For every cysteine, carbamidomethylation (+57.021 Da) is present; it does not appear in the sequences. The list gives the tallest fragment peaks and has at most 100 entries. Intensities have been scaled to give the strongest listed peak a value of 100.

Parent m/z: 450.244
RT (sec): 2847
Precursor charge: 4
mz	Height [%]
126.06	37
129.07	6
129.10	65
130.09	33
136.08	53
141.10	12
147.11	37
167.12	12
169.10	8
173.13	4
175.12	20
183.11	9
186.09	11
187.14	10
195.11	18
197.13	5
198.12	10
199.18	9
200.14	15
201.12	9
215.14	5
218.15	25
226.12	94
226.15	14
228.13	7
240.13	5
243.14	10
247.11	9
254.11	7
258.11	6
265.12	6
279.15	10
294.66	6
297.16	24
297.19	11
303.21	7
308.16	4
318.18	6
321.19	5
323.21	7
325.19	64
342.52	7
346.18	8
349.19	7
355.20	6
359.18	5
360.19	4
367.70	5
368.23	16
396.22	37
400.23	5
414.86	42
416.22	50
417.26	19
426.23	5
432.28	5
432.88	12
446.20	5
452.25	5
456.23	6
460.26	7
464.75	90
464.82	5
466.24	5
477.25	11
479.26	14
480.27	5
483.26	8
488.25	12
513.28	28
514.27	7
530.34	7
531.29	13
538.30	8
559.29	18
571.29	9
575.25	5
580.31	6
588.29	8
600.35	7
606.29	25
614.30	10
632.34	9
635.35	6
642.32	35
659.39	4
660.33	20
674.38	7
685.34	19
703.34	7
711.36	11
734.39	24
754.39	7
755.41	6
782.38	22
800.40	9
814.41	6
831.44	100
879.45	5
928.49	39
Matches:
* APQVYTIPPPKEQMAK	99%
Elemental formula: C82H132N20O23S; Monoisotopic mass: 1796.9495 Da
Fragment annotation: 147.11 y1 +K, 218.15 y2 +A, 349.19 y3 +M, 477.25 y4 +Q, 606.29 y5 +E, 734.39 y6 +K, 367.70 y6++, 831.44 y7 +P, 416.22 y7++, 928.49 y8 +P, 464.75 y8++, 513.28 y9++ +P, 342.52 y9+++, 169.10 b2 +AP, 297.16 b3 +Q, 396.22 b4 +V, 559.29 b5 +Y, 660.33 b6 +T, 129.10 y1-H2O, 130.09 y1-NH3, 200.14 y2-H2O, 201.12 y2-NH3, 359.18 y6-NH3++, 814.41 y7-NH3, 279.15 b3-H2O, 642.32 b6-H2O, 755.41 b7-H2O, 141.10 a2, 368.23 a4, 531.29 a5, 632.34 a6, 167.12 internal PP-CO, 187.14 internal TI-CO, 195.11 internal PP, 197.13 internal TI-H2O, 198.12 internal PQ-CO, 215.14 internal TI, 226.12 internal PQ, 226.15 internal PK, 228.13 internal QV, 247.11 internal YT-H2O, 258.11 internal EQ, 265.12 internal YT, 323.21 internal PPK, 325.19 internal PQV, 355.20 internal PKE, 452.25 internal PPKE, 483.26 internal PKEQ, 488.25 internal PQVY, 685.34 internal PKEQMA, 136.08 Imm-Y

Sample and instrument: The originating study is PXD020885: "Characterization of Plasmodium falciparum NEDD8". Sample: Saccharomyces cerevisiae. Recorded for this sample: strain: BY4741; material: anti-HA immunoprecipitate of cell lysate; genotype: rub1 deletion expressing HA-tagged yeast Rub1; treatment: anti-HA immunoprecipitation; medium: YPD; extract: in-gel tryptic digest. The protease used was trypsin. Spectra were recorded on Q Exactive HF using HCD fragmentation.